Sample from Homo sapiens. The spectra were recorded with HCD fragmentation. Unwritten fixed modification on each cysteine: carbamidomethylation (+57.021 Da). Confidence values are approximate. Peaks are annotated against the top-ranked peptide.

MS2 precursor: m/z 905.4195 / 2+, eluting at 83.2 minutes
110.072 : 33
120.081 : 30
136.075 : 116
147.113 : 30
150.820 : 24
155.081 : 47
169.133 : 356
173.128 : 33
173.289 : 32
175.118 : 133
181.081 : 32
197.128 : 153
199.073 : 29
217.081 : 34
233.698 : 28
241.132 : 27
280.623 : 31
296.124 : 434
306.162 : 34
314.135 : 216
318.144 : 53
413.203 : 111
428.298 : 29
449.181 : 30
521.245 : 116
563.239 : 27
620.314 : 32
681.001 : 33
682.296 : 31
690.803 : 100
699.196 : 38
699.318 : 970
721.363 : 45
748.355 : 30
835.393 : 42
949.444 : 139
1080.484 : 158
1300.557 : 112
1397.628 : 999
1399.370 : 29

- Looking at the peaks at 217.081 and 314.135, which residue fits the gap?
  The separation is 97.054, consistent with proline (P) at residue mass 97.053.

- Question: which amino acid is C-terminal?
  Arginine (R)

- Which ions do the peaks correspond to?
  y1 +R (175.12) | y2 +M (306.16) | y4 +NT (521.25) | y5 +V (620.31) | y6 +T (721.36) | y7 +N (835.39) | y8 +N (949.44) | y9 +M (1080.48) | y11 +GY (1300.56) | y12 +P (1397.63) | y12++ (699.32) | b2 +DT (217.08) | b3 +P (314.14) | b4 +V (413.20) | y12-NH3++ (690.80) | b2-H2O (199.07) | b3-H2O (296.12) | int PG (155.08) | int PV-CO (169.13) | int PV (197.13) | int PGY (318.14) | int PGYM (449.18) | Y immonium (136.08)

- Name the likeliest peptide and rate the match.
  DTPVPGYMNNTVNTMR 99%

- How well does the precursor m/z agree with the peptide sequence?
  Theory gives m/z 905.4166; the error is then +3.3 ppm.

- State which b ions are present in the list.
  b2, b3 and b4.

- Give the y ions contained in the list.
  y1, y2, y4, y5, y6, y7, y8, y9, y11 and y12.